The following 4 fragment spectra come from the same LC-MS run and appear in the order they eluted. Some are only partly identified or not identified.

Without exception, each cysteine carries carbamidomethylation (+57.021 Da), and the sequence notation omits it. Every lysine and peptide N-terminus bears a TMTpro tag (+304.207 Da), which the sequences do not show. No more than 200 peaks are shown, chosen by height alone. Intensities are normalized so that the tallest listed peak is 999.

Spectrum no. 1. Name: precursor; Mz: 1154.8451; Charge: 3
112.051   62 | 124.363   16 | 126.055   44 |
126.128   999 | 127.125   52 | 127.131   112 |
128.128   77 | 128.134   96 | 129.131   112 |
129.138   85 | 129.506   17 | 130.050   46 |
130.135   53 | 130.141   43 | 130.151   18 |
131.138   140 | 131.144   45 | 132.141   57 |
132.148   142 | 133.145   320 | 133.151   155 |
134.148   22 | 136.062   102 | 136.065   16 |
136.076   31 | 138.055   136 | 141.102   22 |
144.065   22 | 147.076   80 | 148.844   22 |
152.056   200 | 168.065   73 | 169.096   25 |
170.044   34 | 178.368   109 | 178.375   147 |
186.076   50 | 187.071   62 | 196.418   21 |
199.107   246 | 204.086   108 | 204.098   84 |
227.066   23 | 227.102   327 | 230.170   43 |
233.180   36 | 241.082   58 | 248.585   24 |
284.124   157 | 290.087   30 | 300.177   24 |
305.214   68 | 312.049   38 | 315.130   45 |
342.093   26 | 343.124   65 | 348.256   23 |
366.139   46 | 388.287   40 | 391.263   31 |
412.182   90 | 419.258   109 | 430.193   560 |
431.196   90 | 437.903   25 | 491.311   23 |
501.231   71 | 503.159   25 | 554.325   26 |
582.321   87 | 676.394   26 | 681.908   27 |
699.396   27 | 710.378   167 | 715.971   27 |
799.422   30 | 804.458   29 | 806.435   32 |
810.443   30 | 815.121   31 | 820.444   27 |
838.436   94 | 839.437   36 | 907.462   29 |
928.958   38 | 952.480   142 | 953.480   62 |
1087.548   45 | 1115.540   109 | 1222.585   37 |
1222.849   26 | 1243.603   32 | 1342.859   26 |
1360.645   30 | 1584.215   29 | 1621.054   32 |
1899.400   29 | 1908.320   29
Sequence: NYQQNYQNSESGEKNEGS[Phospho]ESAPEGQ
Probability: 30%
Could also be: NYQQNYQNS[Phospho]ESGEKNEGSESAPEGQ 20%; NYQQNYQNSESGEKNEGSES[Phospho]APEGQ 20%; NYQQNYQNSES[Phospho]GEKNEGSESAPEGQ 15%
The site of the modification is ambiguous.
Peak identities, assuming the first:
reporter ion	126.128
reporter ion	127.125
reporter ion	127.131
reporter ion	128.128
reporter ion	128.134
reporter ion	129.131
reporter ion	129.138
reporter ion	130.135
reporter ion	130.141
reporter ion	131.138
reporter ion	131.144
reporter ion	132.141
reporter ion	132.148
reporter ion	133.145
reporter ion	133.151
reporter ion	134.148
immonium Y	136.076
y1+	147.076
y2-NH3+	187.071
y2+	204.098
internal-PEG	284.124
intact tag	305.214
y3-H2O+	315.130
a1+	391.263
y4-H2O+	412.182
b1+	419.258
y4+	430.193
y4+ isotope	431.196
y5+	501.231
a2+	554.325
b2+	582.321
internal-EKN	676.394
b3+	710.378
a4+	810.443
b4+	838.436
b4+ isotope	839.437
b5+	952.480
b5+ isotope	953.480
a6+	1087.548
b6+	1115.540
b7+	1243.603

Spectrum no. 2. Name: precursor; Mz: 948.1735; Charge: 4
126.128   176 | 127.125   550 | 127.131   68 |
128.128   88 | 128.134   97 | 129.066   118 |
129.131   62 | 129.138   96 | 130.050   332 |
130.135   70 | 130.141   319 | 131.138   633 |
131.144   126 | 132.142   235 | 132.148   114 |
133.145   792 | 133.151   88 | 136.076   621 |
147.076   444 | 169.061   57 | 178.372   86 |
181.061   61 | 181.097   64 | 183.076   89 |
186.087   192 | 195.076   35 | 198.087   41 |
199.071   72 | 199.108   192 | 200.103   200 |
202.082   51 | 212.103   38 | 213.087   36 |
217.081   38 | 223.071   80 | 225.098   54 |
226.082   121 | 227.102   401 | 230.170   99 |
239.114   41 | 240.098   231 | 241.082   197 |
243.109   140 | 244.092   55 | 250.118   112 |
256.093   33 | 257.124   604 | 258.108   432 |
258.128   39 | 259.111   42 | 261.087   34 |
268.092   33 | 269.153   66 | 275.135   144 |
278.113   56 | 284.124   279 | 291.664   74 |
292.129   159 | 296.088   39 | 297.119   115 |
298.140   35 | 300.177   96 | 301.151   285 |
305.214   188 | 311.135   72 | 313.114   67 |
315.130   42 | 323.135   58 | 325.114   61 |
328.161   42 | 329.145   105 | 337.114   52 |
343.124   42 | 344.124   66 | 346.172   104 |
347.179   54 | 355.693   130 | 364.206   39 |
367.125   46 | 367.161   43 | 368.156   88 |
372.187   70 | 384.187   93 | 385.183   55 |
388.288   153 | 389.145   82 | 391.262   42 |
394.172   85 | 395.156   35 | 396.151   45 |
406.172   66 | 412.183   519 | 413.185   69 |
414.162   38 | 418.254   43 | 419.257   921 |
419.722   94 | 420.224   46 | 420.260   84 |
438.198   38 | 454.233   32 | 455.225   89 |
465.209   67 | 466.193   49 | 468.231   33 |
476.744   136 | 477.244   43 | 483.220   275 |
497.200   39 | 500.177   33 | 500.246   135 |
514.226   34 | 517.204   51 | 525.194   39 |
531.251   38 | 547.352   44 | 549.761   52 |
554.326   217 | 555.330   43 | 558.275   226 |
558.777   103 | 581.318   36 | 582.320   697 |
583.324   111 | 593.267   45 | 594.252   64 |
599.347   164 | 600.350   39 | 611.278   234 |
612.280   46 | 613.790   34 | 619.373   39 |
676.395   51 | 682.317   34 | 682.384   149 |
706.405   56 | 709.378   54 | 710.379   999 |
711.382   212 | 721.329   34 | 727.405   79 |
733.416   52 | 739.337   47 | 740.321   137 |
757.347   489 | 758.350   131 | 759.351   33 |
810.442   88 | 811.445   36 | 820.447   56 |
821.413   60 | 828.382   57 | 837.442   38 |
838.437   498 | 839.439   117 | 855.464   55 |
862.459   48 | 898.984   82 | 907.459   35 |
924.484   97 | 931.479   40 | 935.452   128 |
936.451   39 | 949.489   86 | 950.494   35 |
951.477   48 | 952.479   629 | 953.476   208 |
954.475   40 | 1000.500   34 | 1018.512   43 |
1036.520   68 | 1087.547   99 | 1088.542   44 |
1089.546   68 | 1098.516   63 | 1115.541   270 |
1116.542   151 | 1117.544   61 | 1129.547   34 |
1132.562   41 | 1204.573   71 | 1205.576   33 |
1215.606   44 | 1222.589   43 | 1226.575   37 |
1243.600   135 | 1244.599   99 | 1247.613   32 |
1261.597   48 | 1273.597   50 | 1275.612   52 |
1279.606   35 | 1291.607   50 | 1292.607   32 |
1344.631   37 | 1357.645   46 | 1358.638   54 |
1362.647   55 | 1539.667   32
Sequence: NYQQNYQNS[Phospho]ESGEKNEGSESAPEGQAQQ
Probability: 35%
Could also be: NYQQNYQNSESGEKNEGS[Phospho]ESAPEGQAQQ 20%; NYQQNYQNSES[Phospho]GEKNEGSESAPEGQAQQ 15%; NYQQNYQNSESGEKNEGSES[Phospho]APEGQAQQ 15%
The site of the modification is ambiguous.
Peak identities, assuming the first:
reporter ion	126.128
reporter ion	127.125
reporter ion	127.131
reporter ion	128.128
reporter ion	128.134
y1-H2O+	129.066
reporter ion	129.131
reporter ion	129.138
reporter ion	130.135
reporter ion	130.141
reporter ion	131.138
reporter ion	131.144
reporter ion	132.142
reporter ion	132.148
reporter ion	133.145
reporter ion	133.151
immonium Y	136.076
y1+	147.076
internal-GQ	186.087
internal-ES-H2O	199.071
internal-PE-CO	199.108
internal-QA	200.103
internal-ES	217.081
internal-NE-H2O	226.082
internal-PE	227.102
internal-QN	243.109
internal-NE	244.092
internal-NY-CO	250.118
y2-H2O+	257.124
y2-NH3+	258.108
y2-H2O+ isotope	258.128
y2-NH3+ isotope	259.111
y2+	275.135
internal-NY	278.113
internal-PEG	284.124
internal-YQ	292.129
internal-EGQ-H2O	297.119
internal-APE	298.140
intact tag	305.214
internal-EGQ	315.130
y3-H2O+	328.161
y3-NH3+	329.145
y3+	346.172
internal-GQAQ	385.183
a1+	391.262
internal-QNY	406.172
internal-PEGQ	412.183
internal-PEGQ isotope	413.185
b1+	419.257
b1+ isotope	420.260
internal-PEGQA	483.220
y5-NH3+	514.226
y5+	531.251
internal-KN	547.352
a2+	554.326
a2+ isotope	555.330
b2+	582.320
b2+ isotope	583.324
internal-PEGQAQ	611.278
internal-PEGQAQ isotope	612.280
internal-GEK	619.373
internal-EKN	676.395
a3+	682.384
internal-SGEK	706.405
b3+	710.379
b3+ isotope	711.382
internal-GEKN	733.416
y7-H2O+	739.337
y7-NH3+	740.321
y7+	757.347
y7+ isotope	758.350
y7+ 2nd isotope	759.351
a4+	810.442
a4+ isotope	811.445
b4-NH3+	821.413
y8+	828.382
b4+	838.437
b4+ isotope	839.439
a5+	924.484
b5-NH3+	935.452
b5-NH3+ isotope	936.451
b5+	952.479
b5+ isotope	953.476
b5+ 2nd isotope	954.475
a6+	1087.547
a6+ isotope	1088.542
b6-NH3+	1098.516
b6+	1115.541
b6+ isotope	1116.542
b6+ 2nd isotope	1117.544
a7+	1215.606
b7-NH3+	1226.575
b7+	1243.600
b7+ isotope	1244.599
b8+	1357.645
b8+ isotope	1358.638

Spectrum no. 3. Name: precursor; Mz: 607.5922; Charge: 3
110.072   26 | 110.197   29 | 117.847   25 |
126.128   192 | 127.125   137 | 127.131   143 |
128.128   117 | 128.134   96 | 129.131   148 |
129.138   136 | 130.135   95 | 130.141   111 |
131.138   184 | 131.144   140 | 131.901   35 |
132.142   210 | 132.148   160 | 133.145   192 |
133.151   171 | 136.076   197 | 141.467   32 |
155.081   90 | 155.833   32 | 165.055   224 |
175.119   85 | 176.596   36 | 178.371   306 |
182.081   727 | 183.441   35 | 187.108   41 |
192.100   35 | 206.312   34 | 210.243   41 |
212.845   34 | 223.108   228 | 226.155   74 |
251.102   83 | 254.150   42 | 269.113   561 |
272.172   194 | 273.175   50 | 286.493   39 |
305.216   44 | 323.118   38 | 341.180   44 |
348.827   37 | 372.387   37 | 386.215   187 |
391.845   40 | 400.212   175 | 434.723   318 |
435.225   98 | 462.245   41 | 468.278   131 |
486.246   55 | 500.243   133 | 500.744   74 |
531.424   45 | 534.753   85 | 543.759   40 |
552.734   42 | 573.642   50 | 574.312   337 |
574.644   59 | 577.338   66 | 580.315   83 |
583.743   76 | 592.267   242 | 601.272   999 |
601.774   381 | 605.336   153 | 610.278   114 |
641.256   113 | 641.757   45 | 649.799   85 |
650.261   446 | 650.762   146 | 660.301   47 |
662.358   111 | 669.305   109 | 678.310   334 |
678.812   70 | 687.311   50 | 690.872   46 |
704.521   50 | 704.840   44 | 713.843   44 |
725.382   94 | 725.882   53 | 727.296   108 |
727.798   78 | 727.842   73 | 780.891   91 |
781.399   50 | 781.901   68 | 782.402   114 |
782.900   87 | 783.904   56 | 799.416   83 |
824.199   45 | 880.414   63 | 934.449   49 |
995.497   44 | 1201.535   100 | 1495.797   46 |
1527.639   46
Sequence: YHGHS[Phospho]MSDPGVSY
Probability: 99%
Could also be: nothing close
Peak identities:
immonium H	110.072
reporter ion	126.128
reporter ion	127.125
reporter ion	127.131
reporter ion	128.128
reporter ion	128.134
reporter ion	129.131
reporter ion	129.138
reporter ion	130.135
reporter ion	130.141
reporter ion	131.138
reporter ion	131.144
reporter ion	132.142
reporter ion	132.148
reporter ion	133.145
reporter ion	133.151
immonium Y	136.076
internal-PG	155.081
y1+	182.081
internal-VS	187.108
y2-H2O+	251.102
internal-PGV	254.150
y2+	269.113
intact tag	305.216
internal-PGVS	341.180
b4++	400.212
b5-H3PO4++	434.723
b5-H3PO4++ isotope	435.225
b1+	468.278
b6-H3PO4++	500.243
b6-H3PO4++ isotope	500.744
b7-H3PO4++	543.759
a2+	577.338
b7-H2O++	583.743
b8-H3PO4++	601.272
b8-H3PO4++ isotope	601.774
b2+	605.336
b8-H2O++	641.256
b8-H2O++ isotope	641.757
b9-H3PO4++	649.799
b8++	650.261
b8++ isotope	650.762
b3+	662.358
b10-H3PO4++	678.310
b10-H3PO4++ isotope	678.812
b10++	727.296
b10++ isotope	727.798
b11-H3PO4++	727.842
b4+	799.416
b8-H3PO4+	1201.535

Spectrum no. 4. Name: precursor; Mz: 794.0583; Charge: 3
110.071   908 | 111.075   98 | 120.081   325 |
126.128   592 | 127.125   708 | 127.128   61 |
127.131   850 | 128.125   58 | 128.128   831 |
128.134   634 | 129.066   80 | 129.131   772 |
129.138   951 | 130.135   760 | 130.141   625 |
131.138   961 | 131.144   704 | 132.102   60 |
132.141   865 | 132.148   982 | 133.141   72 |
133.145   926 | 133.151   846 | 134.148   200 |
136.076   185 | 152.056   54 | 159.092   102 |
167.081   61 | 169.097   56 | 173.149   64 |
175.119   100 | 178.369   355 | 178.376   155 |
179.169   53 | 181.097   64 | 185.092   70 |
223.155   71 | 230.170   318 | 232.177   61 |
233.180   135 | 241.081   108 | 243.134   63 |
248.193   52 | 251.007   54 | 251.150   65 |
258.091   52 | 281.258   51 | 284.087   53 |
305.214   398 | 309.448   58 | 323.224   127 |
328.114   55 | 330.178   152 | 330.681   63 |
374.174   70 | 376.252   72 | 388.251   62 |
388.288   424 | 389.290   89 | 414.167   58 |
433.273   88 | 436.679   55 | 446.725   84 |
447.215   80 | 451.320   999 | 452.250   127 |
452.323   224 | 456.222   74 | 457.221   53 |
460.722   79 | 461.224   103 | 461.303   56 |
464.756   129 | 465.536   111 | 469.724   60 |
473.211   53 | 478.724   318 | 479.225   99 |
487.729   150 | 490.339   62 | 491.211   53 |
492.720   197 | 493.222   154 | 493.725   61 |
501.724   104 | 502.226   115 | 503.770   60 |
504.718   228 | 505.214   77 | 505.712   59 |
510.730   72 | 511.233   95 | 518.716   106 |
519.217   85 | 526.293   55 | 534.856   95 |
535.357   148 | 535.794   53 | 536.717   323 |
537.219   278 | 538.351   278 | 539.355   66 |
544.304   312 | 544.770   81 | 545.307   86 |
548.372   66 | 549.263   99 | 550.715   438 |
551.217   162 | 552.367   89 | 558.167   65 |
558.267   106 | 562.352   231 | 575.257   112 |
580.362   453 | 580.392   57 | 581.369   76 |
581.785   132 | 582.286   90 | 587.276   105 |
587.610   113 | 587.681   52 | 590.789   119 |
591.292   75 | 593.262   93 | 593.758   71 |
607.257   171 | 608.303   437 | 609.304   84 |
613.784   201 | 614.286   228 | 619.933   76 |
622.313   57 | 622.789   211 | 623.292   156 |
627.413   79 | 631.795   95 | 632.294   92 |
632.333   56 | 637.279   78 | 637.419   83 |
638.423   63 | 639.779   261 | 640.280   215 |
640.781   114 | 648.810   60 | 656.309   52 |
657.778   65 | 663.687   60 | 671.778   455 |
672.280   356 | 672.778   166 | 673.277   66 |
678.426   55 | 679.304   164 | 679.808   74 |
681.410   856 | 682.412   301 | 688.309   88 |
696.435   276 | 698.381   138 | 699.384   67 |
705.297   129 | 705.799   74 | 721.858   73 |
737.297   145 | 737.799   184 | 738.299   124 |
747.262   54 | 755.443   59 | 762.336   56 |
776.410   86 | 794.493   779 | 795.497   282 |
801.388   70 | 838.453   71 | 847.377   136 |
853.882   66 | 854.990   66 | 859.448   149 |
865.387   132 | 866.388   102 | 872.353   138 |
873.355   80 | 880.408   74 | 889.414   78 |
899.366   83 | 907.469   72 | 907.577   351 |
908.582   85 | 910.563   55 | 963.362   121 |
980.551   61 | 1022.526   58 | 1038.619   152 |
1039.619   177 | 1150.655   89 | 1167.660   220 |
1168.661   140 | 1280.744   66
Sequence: M[Oxidation]SS[Phospho]PCHIEMILTEK
Probability: 85%
Could also be: M[Oxidation]S[Phospho]SPCHIEMILTEK 15%
The site of the modification is ambiguous.
Peak identities, assuming the first:
immonium H	110.071
immonium H isotope	111.075
reporter ion	126.128
reporter ion	127.125
reporter ion	127.128
reporter ion	127.131
reporter ion	128.125
reporter ion	128.128
reporter ion	128.134
reporter ion	129.131
reporter ion	129.138
reporter ion	130.135
reporter ion	130.141
reporter ion	131.138
reporter ion	131.144
reporter ion	132.141
reporter ion	132.148
reporter ion	133.141
reporter ion	133.145
reporter ion	133.151
reporter ion	134.148
intact tag	305.214
internal-IEM	374.174
y1+	451.320
b1+	452.250
y1+ isotope	452.323
b6-H3PO4++	501.724
b6-H3PO4++ isotope	502.226
internal-HIEM	511.233
b6++	550.715
b6++ isotope	551.217
b7-H3PO4++	558.267
y2-H2O+	562.352
y2+	580.362
y2+ isotope	581.369
b7++	607.257
b3-H3PO4+	608.303
b3-H3PO4+ isotope	609.304
b8-H3PO4++	622.789
b8-H3PO4++ isotope	623.292
internal-PCHIE	637.279
b8++	671.778
b8++ isotope	672.280
b8++ 2nd isotope	672.778
b8++ 3rd isotope	673.277
y3+	681.410
y3+ isotope	682.412
b9-H3PO4++	688.309
b9++	737.297
b9++ isotope	737.799
b9++ 2nd isotope	738.299
b11-H3PO4++	801.388
b5-H3PO4+	865.387
b5-H3PO4+ isotope	866.388
b5-CH4SO+	899.366
y5+	907.577
y5+ isotope	908.582
b5+	963.362
y6+	1038.619
y6+ isotope	1039.619
y7+	1167.660
y7+ isotope	1168.661
y8+	1280.744

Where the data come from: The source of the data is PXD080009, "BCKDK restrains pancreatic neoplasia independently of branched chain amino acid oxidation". The sample originates from Mus musculus. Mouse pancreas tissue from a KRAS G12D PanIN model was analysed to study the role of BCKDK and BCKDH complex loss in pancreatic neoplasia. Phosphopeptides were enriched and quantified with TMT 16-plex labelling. Protease for the digest: trypsin. Acquisition details: instrument Orbitrap Fusion Lumos, fragmentation HCD.